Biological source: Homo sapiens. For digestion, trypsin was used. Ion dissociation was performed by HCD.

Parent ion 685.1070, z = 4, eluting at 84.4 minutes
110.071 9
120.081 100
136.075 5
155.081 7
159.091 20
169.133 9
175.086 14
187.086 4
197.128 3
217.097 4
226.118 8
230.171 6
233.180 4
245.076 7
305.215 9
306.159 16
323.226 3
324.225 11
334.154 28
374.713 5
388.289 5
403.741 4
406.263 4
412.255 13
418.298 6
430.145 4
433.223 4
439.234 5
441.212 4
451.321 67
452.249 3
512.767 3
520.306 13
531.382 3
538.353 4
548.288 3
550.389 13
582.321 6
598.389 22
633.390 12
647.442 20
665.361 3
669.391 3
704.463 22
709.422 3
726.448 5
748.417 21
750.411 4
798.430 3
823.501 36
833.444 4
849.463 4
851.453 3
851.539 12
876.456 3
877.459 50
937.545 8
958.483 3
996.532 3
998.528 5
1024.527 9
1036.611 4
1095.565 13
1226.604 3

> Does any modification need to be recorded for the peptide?
Yes, the following: a TMTpro tag on the N-terminus and a TMTpro tag on K21.

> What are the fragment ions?
120.081 (immonium F), 155.081 (GP internal), 169.133 (PV-CO internal), 197.128 (PV internal), 245.076 (DE internal), 305.215 (cleaved tag), 324.225 (y3++), 406.263 (b1), 451.321 (y1), 520.306 (b2), 550.389 (y2), 633.390 (b3), 647.442 (y3), 704.463 (y4), 748.417 (b4), 849.463 (a5), 851.539 (y5), 877.459 (b5), 996.532 (a6), 1024.527 (b6), 1095.565 (b7), 1226.604 (b8)

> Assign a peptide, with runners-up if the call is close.
[TMTpro]-TNLDEFAMGSGSTDGVFGPVK[TMTpro]
P(correct): 0.99
Lower-ranked matches: none found

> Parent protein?
Glutamyl-tRNA(Gln) amidotransferase subunit A, mitochondrial (QRSL1, Q9H0R6), residues 119 to 139.